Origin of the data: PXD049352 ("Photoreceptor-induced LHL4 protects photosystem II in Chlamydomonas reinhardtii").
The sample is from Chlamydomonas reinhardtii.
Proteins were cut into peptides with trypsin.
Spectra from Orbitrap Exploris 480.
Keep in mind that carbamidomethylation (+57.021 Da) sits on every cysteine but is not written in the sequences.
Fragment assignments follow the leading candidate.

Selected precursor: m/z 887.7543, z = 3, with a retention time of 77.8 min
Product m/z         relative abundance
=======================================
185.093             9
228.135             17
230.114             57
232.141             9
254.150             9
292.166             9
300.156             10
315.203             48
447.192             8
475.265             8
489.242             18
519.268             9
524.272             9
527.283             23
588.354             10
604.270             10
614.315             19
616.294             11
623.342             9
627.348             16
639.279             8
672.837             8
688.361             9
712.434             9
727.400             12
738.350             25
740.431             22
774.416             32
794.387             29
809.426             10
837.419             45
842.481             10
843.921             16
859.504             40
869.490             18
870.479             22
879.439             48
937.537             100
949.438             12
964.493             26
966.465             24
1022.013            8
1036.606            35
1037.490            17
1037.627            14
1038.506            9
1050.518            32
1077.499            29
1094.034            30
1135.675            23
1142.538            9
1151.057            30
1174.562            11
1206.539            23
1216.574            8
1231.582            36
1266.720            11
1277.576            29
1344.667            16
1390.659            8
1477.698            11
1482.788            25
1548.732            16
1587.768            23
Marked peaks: y2 (232.141), y4 (489.242), y5 (604.270), y7 (879.439), y8 (966.465), y10 (1174.562), y11 (1231.582), y11(2+) (616.294), y12 (1344.667), y12(2+) (672.837), y14 (1587.768), y14(2+) (794.387), y15(2+) (843.921), y18(2+) (964.493), y19(2+) (1022.013), y20(2+) (1050.518), y21(2+) (1094.034), y23(2+) (1216.574), b3 (230.114), y8-NH3 (949.438), b23-NH3(2+) (1142.538), internal AVG (228.135)
ID: TGAMNSGDGIAVGWLGHASFKDQEGR (99%)
PTMs: none | Molecular formula: C113H173N35O38S | Mass error: +0.3 ppm | Share of listed intensity explained: 35% | Bonds covered: 15 of 25 | Source protein: Photosystem II CP47 reaction center protein (psbB, P37255) | Neutral mass: 2660.241 Da
Likely co-fragmented peptide: KYSEMVVPILSPDPAK/2 at m/z 887.48, with b2 (292.166), y3 (315.203), y5 (527.283), y6 (614.315), b5 (639.279), y7 (727.400), b6 (738.350), b7 (837.419), y9 (937.537), y10 (1036.606), y11 (1135.675), y12 (1266.720), y14 (1482.788)